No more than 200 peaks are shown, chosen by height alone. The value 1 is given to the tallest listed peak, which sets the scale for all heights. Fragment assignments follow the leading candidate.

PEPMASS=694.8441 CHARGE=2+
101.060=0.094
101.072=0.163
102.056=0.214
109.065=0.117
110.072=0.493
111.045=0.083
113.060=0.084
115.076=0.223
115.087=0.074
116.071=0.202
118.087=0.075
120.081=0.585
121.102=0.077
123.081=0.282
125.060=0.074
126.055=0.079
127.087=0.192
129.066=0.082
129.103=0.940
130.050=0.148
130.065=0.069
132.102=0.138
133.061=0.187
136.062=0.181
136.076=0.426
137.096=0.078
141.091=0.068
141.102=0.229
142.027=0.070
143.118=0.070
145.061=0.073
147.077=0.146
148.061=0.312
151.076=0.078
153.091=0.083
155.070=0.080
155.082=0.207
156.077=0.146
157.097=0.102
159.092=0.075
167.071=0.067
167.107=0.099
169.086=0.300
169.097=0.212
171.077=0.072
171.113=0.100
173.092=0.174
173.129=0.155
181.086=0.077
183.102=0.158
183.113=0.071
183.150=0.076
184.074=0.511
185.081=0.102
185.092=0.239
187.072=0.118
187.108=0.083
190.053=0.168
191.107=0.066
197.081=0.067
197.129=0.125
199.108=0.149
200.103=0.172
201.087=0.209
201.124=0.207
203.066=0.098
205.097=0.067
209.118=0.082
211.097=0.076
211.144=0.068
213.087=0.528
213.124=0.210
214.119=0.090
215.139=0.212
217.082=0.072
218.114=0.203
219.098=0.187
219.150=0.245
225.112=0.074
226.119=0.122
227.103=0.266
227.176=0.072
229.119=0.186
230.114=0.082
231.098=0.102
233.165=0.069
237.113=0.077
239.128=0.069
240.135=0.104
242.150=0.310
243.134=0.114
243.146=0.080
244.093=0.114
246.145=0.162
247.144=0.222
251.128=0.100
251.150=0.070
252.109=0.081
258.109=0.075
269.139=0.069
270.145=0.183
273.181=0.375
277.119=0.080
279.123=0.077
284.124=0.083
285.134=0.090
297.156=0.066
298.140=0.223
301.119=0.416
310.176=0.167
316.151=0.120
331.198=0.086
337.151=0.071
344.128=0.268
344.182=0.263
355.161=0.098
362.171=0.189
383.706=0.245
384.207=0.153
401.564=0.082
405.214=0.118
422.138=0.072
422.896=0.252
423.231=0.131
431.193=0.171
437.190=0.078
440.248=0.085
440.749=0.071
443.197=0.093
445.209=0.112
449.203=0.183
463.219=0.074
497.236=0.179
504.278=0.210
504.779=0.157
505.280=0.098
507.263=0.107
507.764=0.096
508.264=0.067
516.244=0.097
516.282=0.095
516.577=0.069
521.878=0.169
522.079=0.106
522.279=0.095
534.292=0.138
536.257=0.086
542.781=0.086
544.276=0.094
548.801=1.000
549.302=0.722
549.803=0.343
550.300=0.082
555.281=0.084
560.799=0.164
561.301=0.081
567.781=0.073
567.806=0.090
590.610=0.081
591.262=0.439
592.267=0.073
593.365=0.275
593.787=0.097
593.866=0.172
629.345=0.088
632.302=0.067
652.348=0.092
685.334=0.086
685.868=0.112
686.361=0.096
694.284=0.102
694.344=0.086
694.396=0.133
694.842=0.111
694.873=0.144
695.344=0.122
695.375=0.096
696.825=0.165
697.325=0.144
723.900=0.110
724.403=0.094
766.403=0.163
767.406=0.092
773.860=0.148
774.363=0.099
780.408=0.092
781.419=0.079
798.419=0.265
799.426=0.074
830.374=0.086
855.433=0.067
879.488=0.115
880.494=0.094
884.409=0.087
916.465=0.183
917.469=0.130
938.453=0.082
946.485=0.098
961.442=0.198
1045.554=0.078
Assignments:
b2: 213.09
y6: 591.26
y1: 148.06
b3: 344.13
b7: 798.42
a2: 185.09
imm(E): 102.06
y2-H2O: 201.09
y2: 219.10
y1-H2O: 130.05
parent++ iso1: 695.34
parent++: 694.84
y9: 946.49
b4: 443.20
b7-H2O: 780.41
b6: 685.33
y10: 1045.55
b7 iso1: 799.43
y6 iso1: 592.27
Candidate: PDMVNKIPSSTAE (prob. 0.90)
Formula: C58H97N15O22S
Calculated mass: 1387.6653 Da
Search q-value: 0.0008
Organism: Mus musculus
Precursor neutral mass: 1387.674 Da

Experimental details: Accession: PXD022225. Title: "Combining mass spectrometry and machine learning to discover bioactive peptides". Sample species: Mus musculus. Recorded for this sample: material: brain; strain: C57BL/KS; genotype: Lepr db/+; health: lean control; time: age 15 weeks. Note that the peptides were measured with no protease digestion. Fragmentation was carried out by HCD.